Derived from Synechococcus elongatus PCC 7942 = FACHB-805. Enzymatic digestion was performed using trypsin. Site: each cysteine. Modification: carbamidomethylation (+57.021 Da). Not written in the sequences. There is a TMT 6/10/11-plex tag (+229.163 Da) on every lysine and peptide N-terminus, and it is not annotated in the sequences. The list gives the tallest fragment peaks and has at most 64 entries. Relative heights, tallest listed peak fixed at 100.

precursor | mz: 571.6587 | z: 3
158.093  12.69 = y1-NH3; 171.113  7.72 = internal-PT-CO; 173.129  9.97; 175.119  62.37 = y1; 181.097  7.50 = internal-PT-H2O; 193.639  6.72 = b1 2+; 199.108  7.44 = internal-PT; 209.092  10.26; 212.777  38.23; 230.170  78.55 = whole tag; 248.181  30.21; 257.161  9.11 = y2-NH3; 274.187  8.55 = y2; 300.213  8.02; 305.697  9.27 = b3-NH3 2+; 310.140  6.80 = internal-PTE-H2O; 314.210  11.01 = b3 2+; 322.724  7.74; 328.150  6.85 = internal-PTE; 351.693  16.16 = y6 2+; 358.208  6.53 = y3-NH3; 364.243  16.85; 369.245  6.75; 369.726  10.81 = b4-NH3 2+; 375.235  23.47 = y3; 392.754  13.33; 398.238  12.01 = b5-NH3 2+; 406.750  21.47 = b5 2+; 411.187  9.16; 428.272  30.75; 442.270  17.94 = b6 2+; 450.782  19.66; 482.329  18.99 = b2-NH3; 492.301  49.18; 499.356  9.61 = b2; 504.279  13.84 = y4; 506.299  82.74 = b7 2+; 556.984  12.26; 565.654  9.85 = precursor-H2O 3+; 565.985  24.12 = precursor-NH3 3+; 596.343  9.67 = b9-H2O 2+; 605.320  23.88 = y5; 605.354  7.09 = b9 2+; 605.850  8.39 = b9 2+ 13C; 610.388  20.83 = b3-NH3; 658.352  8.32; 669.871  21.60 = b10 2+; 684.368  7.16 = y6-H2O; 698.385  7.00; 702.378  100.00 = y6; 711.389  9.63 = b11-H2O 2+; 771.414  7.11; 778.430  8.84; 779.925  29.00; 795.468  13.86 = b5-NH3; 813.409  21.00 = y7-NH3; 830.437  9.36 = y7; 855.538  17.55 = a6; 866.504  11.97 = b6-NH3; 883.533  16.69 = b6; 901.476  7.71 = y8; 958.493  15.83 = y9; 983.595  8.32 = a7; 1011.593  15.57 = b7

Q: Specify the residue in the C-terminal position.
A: Arginine (R)

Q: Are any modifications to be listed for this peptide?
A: No modifications to list.

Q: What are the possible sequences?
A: RLQQGAQPTETVR
Assignment confidence: very strong

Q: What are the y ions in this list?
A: y1, y2, y3, y4, y5, y6, y7, y8 and y9.

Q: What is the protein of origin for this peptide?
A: Small ribosomal subunit protein bS16 (rpsP, Q31MB7), residues 56 to 68.

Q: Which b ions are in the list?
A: b1, b2, b3, b5, b6, b7, b9 and b10.

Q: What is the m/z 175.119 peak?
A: The ion y1 gives the peak at m/z 175.119; it corresponds to the last residue (R), charge 1+.